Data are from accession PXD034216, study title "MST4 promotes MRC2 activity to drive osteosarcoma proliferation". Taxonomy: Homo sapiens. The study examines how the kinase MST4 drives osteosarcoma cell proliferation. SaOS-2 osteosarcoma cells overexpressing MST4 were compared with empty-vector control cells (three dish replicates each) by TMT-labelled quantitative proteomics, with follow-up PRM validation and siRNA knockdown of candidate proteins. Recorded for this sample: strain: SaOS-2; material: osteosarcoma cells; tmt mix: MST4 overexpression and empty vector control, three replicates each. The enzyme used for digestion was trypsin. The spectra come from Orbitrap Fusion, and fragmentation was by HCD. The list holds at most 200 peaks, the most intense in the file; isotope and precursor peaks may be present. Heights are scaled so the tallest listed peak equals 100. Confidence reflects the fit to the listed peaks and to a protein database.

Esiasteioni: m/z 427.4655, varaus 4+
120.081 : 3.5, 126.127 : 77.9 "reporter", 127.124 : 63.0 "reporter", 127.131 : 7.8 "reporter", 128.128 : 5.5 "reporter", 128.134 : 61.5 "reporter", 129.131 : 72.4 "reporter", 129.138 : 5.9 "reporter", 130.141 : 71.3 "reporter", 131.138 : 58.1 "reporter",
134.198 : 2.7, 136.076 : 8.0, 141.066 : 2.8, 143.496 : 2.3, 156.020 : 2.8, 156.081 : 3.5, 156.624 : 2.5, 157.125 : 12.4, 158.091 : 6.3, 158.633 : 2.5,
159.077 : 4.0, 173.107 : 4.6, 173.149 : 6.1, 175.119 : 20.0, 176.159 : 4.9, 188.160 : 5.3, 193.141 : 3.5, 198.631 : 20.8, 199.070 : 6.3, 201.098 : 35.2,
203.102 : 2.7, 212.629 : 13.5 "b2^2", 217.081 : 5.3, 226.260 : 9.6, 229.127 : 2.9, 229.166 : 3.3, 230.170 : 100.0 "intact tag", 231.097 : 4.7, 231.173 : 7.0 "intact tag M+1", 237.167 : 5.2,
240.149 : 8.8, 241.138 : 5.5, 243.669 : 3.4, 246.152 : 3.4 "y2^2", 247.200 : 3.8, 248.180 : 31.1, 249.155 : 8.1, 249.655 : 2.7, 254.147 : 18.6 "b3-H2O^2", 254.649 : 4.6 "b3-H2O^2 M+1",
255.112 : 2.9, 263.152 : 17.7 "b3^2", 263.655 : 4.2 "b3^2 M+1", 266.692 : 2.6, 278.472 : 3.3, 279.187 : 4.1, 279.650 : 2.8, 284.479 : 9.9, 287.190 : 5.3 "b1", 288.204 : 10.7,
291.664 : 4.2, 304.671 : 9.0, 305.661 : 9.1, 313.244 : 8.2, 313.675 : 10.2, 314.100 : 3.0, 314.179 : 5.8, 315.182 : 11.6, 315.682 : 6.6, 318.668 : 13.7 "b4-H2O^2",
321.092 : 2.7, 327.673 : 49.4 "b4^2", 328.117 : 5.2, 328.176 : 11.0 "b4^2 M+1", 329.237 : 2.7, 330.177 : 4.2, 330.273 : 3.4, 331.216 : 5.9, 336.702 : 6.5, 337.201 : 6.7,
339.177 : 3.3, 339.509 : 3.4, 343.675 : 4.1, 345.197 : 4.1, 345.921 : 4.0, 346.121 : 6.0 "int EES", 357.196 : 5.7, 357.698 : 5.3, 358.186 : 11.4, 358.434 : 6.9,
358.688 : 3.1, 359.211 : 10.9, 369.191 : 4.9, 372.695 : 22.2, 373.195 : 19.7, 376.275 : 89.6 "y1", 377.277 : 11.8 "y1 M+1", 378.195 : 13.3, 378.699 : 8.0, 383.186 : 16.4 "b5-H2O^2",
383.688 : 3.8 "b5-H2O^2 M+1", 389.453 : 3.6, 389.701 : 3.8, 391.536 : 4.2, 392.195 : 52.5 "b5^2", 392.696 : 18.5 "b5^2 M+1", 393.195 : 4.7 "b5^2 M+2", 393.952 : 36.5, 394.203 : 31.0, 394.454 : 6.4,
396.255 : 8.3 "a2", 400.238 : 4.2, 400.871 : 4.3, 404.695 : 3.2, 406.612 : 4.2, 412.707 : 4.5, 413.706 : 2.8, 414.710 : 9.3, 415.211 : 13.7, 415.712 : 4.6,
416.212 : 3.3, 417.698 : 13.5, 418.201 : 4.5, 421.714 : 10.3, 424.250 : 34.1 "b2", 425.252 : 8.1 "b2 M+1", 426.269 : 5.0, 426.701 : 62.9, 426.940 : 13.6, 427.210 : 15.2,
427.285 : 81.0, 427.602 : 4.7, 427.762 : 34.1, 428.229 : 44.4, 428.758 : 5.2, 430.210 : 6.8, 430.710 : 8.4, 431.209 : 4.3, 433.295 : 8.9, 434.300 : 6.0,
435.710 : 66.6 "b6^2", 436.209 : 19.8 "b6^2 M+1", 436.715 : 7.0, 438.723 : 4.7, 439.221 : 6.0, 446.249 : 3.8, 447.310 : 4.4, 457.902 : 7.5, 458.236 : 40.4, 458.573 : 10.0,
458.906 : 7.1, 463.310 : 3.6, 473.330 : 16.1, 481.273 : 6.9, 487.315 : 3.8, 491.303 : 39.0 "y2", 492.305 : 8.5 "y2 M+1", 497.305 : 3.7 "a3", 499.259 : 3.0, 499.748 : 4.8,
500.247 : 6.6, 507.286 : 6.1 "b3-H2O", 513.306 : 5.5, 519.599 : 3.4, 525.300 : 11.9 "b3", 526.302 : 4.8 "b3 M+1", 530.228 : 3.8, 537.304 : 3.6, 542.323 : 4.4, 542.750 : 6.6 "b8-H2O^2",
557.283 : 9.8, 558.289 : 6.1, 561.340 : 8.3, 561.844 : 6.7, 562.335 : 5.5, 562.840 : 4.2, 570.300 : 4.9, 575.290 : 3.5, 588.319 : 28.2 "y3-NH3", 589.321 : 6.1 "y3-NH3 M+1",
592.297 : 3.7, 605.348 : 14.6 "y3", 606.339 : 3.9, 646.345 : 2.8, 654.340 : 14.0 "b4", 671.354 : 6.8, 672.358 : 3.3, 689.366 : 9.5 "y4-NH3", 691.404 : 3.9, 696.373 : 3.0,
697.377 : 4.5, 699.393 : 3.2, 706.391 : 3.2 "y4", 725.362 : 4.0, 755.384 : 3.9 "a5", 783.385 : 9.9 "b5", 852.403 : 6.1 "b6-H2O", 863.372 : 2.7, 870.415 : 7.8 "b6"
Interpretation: [TMT6plex]-GHTEESMTNDK[TMT6plex]
Match confidence: 99%
Modifications: a TMT 6/10/11-plex tag on the N-terminus and a TMT 6/10/11-plex tag on K11
Chemical formula: C64[13C]8H117N17[15N]2O26S
Precursor error: -1.1 ppm
Intensity explained: 49%
Source protein: Proliferation marker protein Ki-67 (MKI67, P46013)
Organism: Homo sapiens
Residues the ladder does not order: none